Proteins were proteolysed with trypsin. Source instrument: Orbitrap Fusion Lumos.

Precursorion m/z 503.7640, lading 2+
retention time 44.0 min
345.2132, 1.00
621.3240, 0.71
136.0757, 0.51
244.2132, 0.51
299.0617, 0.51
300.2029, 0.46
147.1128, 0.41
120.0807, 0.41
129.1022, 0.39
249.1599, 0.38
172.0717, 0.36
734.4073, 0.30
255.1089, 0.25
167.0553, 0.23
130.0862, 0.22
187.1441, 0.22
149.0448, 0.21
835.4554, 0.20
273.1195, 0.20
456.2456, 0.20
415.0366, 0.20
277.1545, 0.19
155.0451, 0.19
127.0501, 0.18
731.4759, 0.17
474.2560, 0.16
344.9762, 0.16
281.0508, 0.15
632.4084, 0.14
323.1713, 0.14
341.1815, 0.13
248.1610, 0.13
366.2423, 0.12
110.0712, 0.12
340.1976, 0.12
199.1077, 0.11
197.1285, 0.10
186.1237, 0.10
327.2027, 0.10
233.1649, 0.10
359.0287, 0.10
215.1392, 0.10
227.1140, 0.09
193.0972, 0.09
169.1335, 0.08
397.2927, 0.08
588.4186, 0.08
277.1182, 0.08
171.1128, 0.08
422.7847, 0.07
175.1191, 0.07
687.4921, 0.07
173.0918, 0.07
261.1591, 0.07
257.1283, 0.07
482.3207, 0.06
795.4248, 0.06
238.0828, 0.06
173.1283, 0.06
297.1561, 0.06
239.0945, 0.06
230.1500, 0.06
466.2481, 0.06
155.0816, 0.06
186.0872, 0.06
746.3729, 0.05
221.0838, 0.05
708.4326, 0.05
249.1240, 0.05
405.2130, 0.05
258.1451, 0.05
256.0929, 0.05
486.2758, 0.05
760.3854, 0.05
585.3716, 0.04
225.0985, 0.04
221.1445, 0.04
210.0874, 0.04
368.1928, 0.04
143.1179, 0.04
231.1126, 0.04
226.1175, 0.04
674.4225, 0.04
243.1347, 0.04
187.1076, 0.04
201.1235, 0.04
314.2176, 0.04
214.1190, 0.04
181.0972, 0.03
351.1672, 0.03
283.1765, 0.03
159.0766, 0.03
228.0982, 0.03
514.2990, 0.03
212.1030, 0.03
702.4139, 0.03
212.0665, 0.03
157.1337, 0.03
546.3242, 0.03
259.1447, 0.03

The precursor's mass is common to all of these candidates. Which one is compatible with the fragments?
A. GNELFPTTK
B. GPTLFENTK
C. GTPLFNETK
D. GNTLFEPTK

Candidate D.

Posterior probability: 0.99
Annotated peaks:
- immonium F, 120.0807
- y1-H2O, 129.1022
- y1-NH3, 130.0862
- y1, 147.1128
- b2-NH3, 155.0451
- b2, 172.0717
- y2-H2O, 230.1500
- y2, 248.1610
- b3-H2O, 255.1089
- b3-NH3, 256.0929
- b3, 273.1195
- y3-H2O, 327.2027
- y3, 345.2132
- b4-H2O, 368.1928
- y4-H2O, 456.2456
- y8-H2O++, 466.2481
- y4, 474.2560
- y5, 621.3240
- y6, 734.4073
- y7, 835.4554